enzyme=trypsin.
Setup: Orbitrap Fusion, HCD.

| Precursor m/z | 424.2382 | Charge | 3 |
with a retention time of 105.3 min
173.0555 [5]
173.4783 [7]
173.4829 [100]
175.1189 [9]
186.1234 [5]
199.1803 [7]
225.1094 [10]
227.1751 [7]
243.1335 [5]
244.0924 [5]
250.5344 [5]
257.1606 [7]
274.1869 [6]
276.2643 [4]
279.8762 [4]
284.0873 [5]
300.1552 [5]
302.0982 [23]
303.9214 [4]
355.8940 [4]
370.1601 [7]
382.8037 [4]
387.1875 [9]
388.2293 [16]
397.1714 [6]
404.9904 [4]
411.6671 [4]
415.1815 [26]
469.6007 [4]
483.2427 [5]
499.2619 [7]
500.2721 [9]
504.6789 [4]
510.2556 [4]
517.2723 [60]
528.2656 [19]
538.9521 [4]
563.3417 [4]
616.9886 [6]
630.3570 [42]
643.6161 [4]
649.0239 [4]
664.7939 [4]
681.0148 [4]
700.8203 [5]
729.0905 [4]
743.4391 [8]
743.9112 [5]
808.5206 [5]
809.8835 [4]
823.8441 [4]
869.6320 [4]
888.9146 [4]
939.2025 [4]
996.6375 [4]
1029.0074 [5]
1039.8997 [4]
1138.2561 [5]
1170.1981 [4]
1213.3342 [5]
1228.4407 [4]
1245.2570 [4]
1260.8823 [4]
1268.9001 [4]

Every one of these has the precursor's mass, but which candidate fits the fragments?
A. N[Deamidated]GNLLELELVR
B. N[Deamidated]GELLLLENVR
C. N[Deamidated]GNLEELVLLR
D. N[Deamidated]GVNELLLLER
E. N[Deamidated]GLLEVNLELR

The answer is B.

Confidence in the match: 98%
Ions assigned:
175.12 y1+ +R
274.19 y2+ +V
388.23 y3+ +N
517.27 y4+ +E
630.36 y5+ +L
743.44 y6+ +L
173.06 b2+ +N[Deamidated]G
302.10 b3+ +E
415.18 b4+ +L
528.27 b5+ +L
257.16 y2-NH3+
499.26 y4-H2O+
284.09 b3-H2O+
397.17 b4-H2O+
510.26 b5-H2O+
387.19 a4+
500.27 a5+
199.18 int LL-CO
227.18 int LL
243.13 int EL
244.09 int EN
300.16 int GEL